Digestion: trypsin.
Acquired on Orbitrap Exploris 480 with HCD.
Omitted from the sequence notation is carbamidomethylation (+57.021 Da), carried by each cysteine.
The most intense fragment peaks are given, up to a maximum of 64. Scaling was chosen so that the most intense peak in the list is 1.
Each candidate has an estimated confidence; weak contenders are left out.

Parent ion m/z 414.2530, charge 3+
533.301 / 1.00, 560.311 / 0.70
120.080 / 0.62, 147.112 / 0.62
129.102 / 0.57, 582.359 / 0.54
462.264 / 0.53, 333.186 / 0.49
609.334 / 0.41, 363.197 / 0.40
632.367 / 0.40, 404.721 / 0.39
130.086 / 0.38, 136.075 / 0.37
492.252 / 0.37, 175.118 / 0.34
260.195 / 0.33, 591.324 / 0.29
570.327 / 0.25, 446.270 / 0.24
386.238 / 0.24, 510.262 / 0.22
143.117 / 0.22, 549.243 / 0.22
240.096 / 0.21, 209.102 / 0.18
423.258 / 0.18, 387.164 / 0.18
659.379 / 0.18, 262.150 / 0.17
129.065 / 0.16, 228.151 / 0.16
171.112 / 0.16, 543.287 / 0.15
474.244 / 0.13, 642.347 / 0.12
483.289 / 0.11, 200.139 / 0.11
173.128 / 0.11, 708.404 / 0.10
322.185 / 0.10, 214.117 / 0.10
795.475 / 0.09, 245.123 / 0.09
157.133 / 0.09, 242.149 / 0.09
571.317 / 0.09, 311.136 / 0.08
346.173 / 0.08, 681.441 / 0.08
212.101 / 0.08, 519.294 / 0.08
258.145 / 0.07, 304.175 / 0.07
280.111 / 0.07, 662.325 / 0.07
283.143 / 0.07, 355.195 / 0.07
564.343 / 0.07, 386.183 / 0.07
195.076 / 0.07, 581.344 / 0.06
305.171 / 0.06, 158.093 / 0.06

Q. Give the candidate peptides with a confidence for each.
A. KVGTPVVNIASR
Est. probability: 90%

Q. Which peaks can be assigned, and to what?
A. y1 at 175.118, y2 at 262.150, y3 at 333.186, y4 at 446.270, y5 at 560.311, y6 at 659.379, b4 at 386.238, b5 at 483.289, b5²⁺ at 242.149, b6 at 582.359, b8 at 795.475, y1-NH3 at 158.093, y2-NH3 at 245.123, y5-NH3 at 543.287, y6-NH3 at 642.347, b6-H2O at 564.343, internal VGT at 258.145, internal VGTP at 355.195

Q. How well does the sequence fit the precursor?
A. Calculated m/z: 414.2506; error: +5.8 ppm.

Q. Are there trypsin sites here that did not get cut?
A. No cut occurred after K1, so the count is 1.

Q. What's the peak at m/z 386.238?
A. At m/z 386.238: b4, corresponding to the first 4 residues (KVGT), charge 1+.